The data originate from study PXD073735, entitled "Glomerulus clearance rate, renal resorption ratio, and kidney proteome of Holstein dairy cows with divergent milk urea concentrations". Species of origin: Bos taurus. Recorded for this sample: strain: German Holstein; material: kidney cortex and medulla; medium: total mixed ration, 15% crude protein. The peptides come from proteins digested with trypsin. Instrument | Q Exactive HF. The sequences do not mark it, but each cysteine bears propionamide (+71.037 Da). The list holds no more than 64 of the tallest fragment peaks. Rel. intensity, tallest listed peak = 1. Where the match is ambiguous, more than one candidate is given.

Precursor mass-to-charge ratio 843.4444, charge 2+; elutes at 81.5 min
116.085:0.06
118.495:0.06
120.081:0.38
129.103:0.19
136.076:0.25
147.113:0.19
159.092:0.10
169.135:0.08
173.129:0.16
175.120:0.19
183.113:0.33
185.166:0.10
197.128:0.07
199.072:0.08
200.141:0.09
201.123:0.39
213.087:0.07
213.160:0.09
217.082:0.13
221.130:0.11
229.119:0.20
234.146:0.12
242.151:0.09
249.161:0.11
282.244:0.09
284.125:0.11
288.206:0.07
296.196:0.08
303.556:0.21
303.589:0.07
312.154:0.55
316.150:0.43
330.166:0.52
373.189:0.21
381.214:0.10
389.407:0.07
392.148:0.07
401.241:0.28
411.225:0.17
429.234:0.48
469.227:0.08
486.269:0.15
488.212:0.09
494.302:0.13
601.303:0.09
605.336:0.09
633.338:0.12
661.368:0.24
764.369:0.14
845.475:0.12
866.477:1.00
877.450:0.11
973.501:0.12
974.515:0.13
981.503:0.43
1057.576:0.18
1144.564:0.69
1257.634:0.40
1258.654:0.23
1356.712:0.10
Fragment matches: 147.113 = y1 +K, 234.146 = y2 +S, 381.214 = y3 +F, 494.302 = y4 +L, 866.477 = y7 +PFQ, 981.503 = y8 +D, 1144.564 = y9 +Y, 1257.634 = y10 +I, 1356.712 = y11 +V, 201.123 = b2 +LS, 330.166 = b3 +E, 429.234 = b4 +V, 129.103 = y1-H2O, 605.336 = y5-NH3, 183.113 = b2-H2O, 312.154 = b3-H2O, 411.225 = b4-H2O, 173.129 = a2, 401.241 = a4, 185.166 = internal-VI-CO, 199.072 = internal-SE-H2O, 213.087 = internal-DP, 213.160 = internal-VI, 217.082 = internal-SE, 229.119 = internal-EV, 242.151 = internal-QL, 316.150 = internal-SEV, 373.189 = internal-PFQ, 486.269 = internal-PFQL, 488.212 = internal-DPFQ, 633.338 = internal-PFQLF, 120.081 = F immonium, 136.076 = Y immonium
Top hit: LSEVIYDPFQLFSK - 0.99
Mods: none | Error: +1.8 ppm | Explained intensity: 74% | Cleavages seen: 10 of 13 | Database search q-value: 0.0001 | Protein match: Testis expressed 2 (TEX2, F1MJA6) | Protein positions: 292-305 | Taxon: Bos taurus | Precursor neutral mass: 1684.874 Da